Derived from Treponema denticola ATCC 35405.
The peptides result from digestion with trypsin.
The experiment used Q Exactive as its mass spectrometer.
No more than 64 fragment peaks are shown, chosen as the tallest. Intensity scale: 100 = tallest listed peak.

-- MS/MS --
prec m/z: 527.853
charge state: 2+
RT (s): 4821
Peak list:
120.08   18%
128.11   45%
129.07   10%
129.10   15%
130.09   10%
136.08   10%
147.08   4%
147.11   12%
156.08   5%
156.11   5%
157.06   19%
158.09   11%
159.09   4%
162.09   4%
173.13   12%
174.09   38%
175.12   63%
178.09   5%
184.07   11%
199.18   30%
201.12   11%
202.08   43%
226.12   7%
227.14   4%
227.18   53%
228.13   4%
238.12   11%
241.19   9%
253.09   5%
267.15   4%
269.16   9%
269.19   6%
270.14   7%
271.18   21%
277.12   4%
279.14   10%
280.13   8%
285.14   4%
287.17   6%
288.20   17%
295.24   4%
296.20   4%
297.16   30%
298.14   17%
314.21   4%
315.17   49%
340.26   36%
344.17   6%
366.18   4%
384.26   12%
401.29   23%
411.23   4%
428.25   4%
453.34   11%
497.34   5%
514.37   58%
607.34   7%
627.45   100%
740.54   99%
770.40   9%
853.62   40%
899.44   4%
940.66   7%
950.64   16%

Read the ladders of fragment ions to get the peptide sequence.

The precursor has m/z 527.853 and charge 2+, which gives a neutral mass of 1053.691 Da.

y series, reading in from the C-terminus, initial value water plus a proton (19.018):
y1 175.12: +156.10 = R
y2 288.20: +113.08 = L/I
y3 401.29: +113.09 = L/I
y4 514.37: +113.08 = L/I
y5 627.45: +113.08 = L/I
y6 740.54: +113.09 = L/I
y7 853.62: +113.08 = L/I
y8 940.66: +87.04 = S
Gap from the last y ion to MH+: 114.04 = N

b-ion ladder, read starting at the N-terminus, from a single proton (1.007):
b2 202.08: +201.07 = a gap that fits N + S (order open)
b3 315.17: +113.09 = L/I
b4 428.25: +113.08 = L/I

The peptide matched here is NSLLLLLLR; its mass is calculated as 1053.691 Da. These steps cannot tell L from I.

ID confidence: 0.99
Labelled peaks: 175.12: y1 +R, 288.20: y2 +L, 401.29: y3 +L, 514.37: y4 +L, 627.45: y5 +L, 740.54: y6 +L, 853.62: y7 +L, 940.66: y8 +S, 202.08: b2 +NS, 315.17: b3 +L, 428.25: b4 +L, 158.09: y1-NH3, 271.18: y2-NH3, 384.26: y3-NH3, 497.34: y4-NH3, 184.07: b2-H2O, 297.16: b3-H2O, 298.14: b3-NH3, 411.23: b4-NH3, 174.09: a2, 287.17: a3, 173.13: internal-SL-CO, 199.18: internal-LL-CO, 201.12: internal-SL, 227.18: internal-LL, 296.20: internal-SLL-H2O, 314.21: internal-SLL, 340.26: internal-LLL, 453.34: internal-LLLL